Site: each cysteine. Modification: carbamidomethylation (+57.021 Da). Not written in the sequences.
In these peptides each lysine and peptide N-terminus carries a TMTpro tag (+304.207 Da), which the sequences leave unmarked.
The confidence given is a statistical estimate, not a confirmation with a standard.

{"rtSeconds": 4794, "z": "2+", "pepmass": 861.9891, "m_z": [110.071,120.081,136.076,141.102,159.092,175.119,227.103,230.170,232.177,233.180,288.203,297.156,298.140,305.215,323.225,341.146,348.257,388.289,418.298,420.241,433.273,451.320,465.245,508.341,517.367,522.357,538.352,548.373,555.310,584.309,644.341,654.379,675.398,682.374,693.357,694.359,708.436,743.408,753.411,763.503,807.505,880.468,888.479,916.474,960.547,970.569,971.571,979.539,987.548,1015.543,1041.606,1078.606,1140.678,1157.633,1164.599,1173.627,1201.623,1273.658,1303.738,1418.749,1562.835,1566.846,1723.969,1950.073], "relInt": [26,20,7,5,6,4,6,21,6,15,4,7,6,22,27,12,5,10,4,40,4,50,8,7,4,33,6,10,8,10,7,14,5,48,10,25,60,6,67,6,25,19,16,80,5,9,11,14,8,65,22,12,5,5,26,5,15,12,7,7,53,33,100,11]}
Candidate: DYVAYVWAK (99%)
Modified residues: only the fixed ones | Elemental formula: C71[13C]14H125N13[15N]4O20 | Theoretical neutral mass: 1721.9638 Da | Precursor mass error: -0.1 ppm | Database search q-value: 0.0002 | Order not fixed by the main ion series: none
Peak assignments:
451.32,y1
522.36,y2
708.44,y3
807.51,y4
970.57,y5
1041.61,y6
1140.68,y7
1303.74,y8
420.24,b1
682.37,b3
753.41,b4
916.47,b5
1015.54,b6
1201.62,b7
555.31,a2
654.38,a3
888.48,a5
987.55,a6
1173.63,a7
136.08,imm Y
159.09,imm W
305.22,tag ion
971.57,y5 isotope

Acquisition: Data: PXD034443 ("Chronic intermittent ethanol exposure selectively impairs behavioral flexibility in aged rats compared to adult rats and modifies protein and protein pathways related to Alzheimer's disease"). Sample from Rattus norvegicus. The protease here was trypsin. Which instrument? Q Exactive HF.